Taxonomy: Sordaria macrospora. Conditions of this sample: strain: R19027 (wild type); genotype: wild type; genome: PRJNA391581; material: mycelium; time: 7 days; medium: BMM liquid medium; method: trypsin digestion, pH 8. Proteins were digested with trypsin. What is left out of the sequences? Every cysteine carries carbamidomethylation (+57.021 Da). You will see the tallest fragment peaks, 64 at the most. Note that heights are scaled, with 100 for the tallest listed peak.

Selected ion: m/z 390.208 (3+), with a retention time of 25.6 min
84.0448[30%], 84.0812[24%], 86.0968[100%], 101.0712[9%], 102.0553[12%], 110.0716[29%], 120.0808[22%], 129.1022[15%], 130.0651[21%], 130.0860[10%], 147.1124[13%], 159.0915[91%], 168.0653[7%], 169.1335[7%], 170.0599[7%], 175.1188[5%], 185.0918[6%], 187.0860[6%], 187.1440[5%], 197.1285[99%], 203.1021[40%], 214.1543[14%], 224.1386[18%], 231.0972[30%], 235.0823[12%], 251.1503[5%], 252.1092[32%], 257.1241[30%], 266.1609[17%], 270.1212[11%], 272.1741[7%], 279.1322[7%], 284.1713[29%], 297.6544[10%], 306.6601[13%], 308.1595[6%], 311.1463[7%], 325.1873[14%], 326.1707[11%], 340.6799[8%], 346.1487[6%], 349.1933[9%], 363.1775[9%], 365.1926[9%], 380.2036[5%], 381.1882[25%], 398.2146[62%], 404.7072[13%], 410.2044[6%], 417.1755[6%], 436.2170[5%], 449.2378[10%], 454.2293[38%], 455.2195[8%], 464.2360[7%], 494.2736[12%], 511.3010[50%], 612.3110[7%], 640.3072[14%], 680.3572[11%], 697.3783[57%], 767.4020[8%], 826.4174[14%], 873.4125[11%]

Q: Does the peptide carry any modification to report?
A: No, nothing to report.

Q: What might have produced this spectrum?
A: QITEWINHK, confident

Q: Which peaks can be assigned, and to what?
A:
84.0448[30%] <immonium E-H2O>, 84.0812[24%] <immonium K-NH3>, 86.0968[100%] <immonium L/I>, 101.0712[9%] <a1>, 102.0553[12%] <immonium E>, 110.0716[29%] <immonium H>, 120.0808[22%] <unassigned>, 129.1022[15%] <y1-H2O>, 130.0651[21%] <unassigned>, 130.0860[10%] <y1-NH3>, 147.1124[13%] <y1>, 159.0915[91%] <immonium W>, 168.0653[7%] <unassigned>, 169.1335[7%] <unassigned>, 170.0599[7%] <unassigned>, 175.1188[5%] <unassigned>, 185.0918[6%] <unassigned>, 187.0860[6%] <unassigned>, 187.1440[5%] <unassigned>, 197.1285[99%] <unassigned>, 203.1021[40%] <int TE-CO>, 214.1543[14%] <a2>, 224.1386[18%] <b2-H2O>, 231.0972[30%] <int TE>, 235.0823[12%] <unassigned>, 251.1503[5%] <unassigned>, 252.1092[32%] <int NH>, 257.1241[30%] <unassigned>, 266.1609[17%] <y2-H2O>, 270.1212[11%] <unassigned>, 272.1741[7%] <unassigned>, 279.1322[7%] <unassigned>, 284.1713[29%] <y2>, 297.6544[10%] <unassigned>, 306.6601[13%] <unassigned>, 308.1595[6%] <unassigned>, 311.1463[7%] <unassigned>, 325.1873[14%] <b3-H2O>, 326.1707[11%] <b3-NH3>, 340.6799[8%] <y5-NH3++>, 346.1487[6%] <unassigned>, 349.1933[9%] <y5++>, 363.1775[9%] <unassigned>, 365.1926[9%] <int INH>, 380.2036[5%] <y3-H2O>, 381.1882[25%] <y3-NH3>, 398.2146[62%] <y3>, 404.7072[13%] <y6-H2O++>, 410.2044[6%] <unassigned>, 417.1755[6%] <int TEW>, 436.2170[5%] <unassigned>, 449.2378[10%] <unassigned>, 454.2293[38%] <b4-H2O>, 455.2195[8%] <b4-NH3>, 464.2360[7%] <y7++>, 494.2736[12%] <y4-NH3>, 511.3010[50%] <y4>, 612.3110[7%] <unassigned>, 640.3072[14%] <b5-H2O>, 680.3572[11%] <y5-NH3>, 697.3783[57%] <y5>, 767.4020[8%] <unassigned>, 826.4174[14%] <y6>, 873.4125[11%] <unassigned>